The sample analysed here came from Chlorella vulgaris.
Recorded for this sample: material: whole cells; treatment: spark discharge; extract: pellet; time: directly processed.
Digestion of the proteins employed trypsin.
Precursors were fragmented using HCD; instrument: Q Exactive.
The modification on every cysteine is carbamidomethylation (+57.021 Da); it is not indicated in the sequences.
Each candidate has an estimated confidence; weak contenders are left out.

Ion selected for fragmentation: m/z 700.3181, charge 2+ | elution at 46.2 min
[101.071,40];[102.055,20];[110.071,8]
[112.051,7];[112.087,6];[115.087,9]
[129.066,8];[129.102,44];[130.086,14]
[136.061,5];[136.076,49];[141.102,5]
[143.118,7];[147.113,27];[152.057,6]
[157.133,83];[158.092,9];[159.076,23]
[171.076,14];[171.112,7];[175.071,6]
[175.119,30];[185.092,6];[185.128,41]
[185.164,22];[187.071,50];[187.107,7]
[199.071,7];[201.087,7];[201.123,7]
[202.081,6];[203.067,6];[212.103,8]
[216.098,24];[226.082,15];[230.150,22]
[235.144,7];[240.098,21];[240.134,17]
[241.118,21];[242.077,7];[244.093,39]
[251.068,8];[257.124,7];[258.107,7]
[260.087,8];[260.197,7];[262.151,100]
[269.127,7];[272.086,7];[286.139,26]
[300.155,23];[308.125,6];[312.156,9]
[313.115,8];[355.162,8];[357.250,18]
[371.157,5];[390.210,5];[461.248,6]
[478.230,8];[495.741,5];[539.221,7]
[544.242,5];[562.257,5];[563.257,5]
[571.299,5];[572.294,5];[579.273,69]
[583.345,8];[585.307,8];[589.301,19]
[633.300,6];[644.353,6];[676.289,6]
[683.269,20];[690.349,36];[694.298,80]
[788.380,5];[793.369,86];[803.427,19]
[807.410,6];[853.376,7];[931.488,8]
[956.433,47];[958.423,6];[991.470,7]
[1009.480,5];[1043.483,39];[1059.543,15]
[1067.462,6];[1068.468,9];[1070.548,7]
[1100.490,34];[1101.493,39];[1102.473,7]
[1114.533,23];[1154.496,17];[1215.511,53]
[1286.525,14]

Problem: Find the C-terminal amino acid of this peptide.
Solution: R, that is, arginine.

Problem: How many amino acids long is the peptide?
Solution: Its length is 13 residues.

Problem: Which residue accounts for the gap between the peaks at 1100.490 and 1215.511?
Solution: The step is 115.021; aspartate (D) has residue mass 115.027 and matches it.

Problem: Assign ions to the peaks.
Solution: 112.087 [Imm-R-NH3]; 136.076 [Imm-Y]; 157.133 [a2]; 158.092 [y1-NH3]; 159.076 [int(AD-CO)]; 175.071 [int(DS-CO)]; 175.119 [y1]; 185.128 [b2]; 187.071 [int(AD)]; 203.067 [int(DS)]; 242.077 [int(DGS-H2O)]; 244.093 [int(ADG)]; 260.087 [int(DGS)]; 262.151 [y2]; 300.155 [b3]; 308.125 [int(GSY)]; 478.230 [y4]; 579.273 [y5]; 676.289 [y6-H2O]; 694.298 [y6]; 793.369 [y7]; 956.433 [y8]; 1100.490 [y10]; 1101.493 [y10 iso1]; 1215.511 [y11]

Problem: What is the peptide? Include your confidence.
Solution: LADGSYVDTTDSR (confidence 99%)
Apparently also in the isolation window: VLQQQLTQATGGR/2 at m/z 700.39, with 390.210 [y4]; 461.248 [y5]; 589.301 [y6]; 690.349 [y7]